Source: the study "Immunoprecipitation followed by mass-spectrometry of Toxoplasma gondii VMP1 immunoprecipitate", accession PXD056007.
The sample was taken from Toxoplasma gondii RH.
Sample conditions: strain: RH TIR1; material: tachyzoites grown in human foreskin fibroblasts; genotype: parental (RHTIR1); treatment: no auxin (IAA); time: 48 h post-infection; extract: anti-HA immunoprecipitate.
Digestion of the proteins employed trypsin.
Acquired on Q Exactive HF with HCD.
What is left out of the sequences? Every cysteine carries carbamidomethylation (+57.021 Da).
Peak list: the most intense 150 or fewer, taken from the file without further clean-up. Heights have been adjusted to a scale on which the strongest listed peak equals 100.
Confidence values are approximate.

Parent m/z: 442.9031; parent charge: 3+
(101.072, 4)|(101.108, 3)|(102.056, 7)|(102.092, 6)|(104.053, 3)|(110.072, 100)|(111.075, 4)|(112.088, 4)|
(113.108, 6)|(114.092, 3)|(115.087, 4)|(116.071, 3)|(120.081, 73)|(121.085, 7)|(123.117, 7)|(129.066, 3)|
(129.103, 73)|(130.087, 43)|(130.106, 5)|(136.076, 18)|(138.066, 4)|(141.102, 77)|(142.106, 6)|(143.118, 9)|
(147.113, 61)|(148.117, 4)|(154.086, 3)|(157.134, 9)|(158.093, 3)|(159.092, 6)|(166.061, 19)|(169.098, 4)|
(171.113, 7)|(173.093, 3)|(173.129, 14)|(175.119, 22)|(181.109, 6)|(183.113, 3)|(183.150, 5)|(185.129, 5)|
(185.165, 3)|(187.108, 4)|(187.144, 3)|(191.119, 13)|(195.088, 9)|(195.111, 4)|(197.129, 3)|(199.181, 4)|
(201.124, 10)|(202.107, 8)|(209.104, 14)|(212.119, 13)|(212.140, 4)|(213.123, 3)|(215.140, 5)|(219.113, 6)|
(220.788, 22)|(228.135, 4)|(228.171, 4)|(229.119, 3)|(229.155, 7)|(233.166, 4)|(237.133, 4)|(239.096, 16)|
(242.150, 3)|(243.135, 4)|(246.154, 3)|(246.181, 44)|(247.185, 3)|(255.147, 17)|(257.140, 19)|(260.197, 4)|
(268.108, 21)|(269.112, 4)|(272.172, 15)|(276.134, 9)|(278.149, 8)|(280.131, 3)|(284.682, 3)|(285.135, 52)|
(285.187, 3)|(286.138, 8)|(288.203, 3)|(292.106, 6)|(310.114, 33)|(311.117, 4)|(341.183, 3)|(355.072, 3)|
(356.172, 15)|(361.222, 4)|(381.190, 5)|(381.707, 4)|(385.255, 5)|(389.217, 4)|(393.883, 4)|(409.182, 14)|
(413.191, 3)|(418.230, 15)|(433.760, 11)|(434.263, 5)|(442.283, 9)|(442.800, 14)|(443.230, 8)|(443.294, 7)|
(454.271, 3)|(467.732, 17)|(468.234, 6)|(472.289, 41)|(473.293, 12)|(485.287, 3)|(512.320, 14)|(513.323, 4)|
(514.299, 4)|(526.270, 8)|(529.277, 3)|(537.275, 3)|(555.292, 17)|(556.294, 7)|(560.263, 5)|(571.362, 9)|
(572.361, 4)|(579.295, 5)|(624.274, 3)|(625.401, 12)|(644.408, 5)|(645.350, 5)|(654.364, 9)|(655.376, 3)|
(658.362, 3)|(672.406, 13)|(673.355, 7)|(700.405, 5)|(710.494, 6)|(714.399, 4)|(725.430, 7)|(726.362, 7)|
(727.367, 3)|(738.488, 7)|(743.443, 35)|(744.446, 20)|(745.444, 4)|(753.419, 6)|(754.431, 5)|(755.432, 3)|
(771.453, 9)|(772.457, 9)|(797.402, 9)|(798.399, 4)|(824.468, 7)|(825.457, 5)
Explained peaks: 101.108 immonium K; 110.072 immonium H; 111.075 immonium H isotope; 120.081 immonium F; 121.085 immonium F isotope; 129.103 y1-H2O; 130.087 y1-NH3; 130.106 y1-H2O isotope; 147.113 y1; 148.117 y1 isotope; 181.109 y3 2+; 228.171 y2-H2O; 229.155 y2-NH3; 246.181 y2; 247.185 y2 isotope; 257.140 a2; 276.134 int(AFG); 278.149 y5 2+; 285.135 b2; 286.138 b2 isotope; 310.114 int(HGD); 311.117 int(HGD) isotope; 356.172 b3; 389.217 int(AFGL); 393.883 y11 3+; 409.182 int(VHGD); 413.191 int(HAFG); 418.230 y4; 537.275 y5-H2O; 555.292 y5; 556.294 y5 isotope; 560.263 b5; 645.350 a6; 654.364 y6; 673.355 b6; 824.468 y8
ID: FHAFGLVHGDVK (confident)
Modified residues: none; Molecular formula: C63H91N17O15; Monoisotopic mass: 1325.6881 Da; Precursor error: -0.4 ppm; Share of listed intensity explained: 43%; Observed mass: 1325.687 Da; Residues whose order the peaks leave open: none